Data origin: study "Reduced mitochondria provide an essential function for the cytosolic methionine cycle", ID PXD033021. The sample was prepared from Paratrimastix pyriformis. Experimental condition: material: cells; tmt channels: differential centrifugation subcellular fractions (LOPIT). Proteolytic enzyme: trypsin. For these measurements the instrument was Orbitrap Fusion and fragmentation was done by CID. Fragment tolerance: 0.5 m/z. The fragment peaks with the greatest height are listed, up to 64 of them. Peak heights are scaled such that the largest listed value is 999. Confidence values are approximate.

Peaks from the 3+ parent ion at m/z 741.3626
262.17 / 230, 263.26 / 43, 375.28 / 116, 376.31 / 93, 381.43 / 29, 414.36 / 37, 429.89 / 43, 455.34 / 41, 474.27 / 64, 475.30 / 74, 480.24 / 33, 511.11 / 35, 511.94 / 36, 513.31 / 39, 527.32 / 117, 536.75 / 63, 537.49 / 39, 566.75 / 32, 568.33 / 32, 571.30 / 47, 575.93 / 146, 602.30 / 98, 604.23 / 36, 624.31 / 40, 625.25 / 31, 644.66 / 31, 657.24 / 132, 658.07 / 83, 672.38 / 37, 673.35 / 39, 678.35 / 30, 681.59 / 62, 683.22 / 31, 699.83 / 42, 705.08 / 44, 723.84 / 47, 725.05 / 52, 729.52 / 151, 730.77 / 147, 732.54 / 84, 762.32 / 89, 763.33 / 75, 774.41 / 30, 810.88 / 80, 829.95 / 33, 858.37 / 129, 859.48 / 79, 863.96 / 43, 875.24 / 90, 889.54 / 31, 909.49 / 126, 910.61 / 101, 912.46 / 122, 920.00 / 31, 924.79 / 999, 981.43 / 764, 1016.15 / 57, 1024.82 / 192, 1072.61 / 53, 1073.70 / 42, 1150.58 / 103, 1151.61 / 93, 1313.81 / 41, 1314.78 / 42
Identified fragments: {"y(2)": 262.17, "y(3)": 375.28, "y(4)": 474.27, "y(5)": 602.30, "y(6)": 762.32, "y(7)": 909.49, "y(7)++": 455.34, "y(8)": 1072.61, "y(8)++": 536.75, "b(4)": 672.38, "b(6)": 858.37, "b(8)": 1150.58, "b(8)++": 575.93, "b(9)++": 657.24, "b(11)++": 810.88, "b(12)++": 875.24, "b(13)++": 924.79, "b(14)++": 981.43, "b(15)++": 1024.82, "b(3)-NH3": 527.32, "b(8)-H2O++": 566.75, "b(6) isotope": 859.48, "y(8) isotope": 1073.70, "b(8) isotope": 1151.61}
Leading candidate: (tmt)-INSQADYEYFC(cam)QVLSR
Estimated confidence: firm
Alternative assignments: none close
Modified residues: a TMT 6/10/11-plex tag on the N-terminus and carbamidomethylation on C11; Matched intensity: 65%; Organism: Paratrimastix pyriformis; Precursor neutral mass: 2221.066 Da